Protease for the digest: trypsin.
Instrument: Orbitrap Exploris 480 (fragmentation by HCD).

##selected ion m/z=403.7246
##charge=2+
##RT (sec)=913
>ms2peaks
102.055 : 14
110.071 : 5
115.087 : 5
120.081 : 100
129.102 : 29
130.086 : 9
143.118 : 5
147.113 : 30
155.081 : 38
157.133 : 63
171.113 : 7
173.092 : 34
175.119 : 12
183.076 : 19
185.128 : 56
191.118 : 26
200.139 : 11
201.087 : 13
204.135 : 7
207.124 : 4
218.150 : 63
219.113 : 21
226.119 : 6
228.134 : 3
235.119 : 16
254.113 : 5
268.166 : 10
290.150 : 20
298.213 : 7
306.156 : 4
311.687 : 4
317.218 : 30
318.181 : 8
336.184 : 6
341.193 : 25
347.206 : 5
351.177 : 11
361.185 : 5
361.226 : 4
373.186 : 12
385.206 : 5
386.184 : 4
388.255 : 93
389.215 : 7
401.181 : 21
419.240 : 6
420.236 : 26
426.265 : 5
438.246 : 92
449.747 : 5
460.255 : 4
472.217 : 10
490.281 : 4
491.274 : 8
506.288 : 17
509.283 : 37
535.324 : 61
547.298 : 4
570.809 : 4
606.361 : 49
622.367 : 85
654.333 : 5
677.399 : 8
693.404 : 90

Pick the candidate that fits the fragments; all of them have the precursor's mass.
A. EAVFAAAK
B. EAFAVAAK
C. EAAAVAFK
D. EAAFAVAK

Candidate D: EAAFAVAK. Matched b and y ions by option: 5 for A, 6 for B, 6 for C and 9 for D.

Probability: 0.99
Peak annotations: {"102.06": "a1", "120.08": "imm(F)", "129.10": "y1-H2O", "130.09": "y1-NH3", "143.12": "int(AV-CO)", "147.11": "y1", "171.11": "int(AV)", "173.09": "a2", "183.08": "b2-H2O", "191.12": "int(AF-CO)", "200.14": "y2-H2O", "201.09": "b2", "218.15": "y2", "219.11": "int(AF)", "254.11": "b3-H2O", "268.17": "y5(2+)", "290.15": "int(AAF)", "317.22": "y3", "318.18": "int(FAV)", "361.19": "int(AAFA)", "388.26": "y4", "389.22": "int(AFAV)", "401.18": "b4-H2O", "472.22": "b5-H2O", "535.32": "y5", "606.36": "y6", "677.40": "y7"}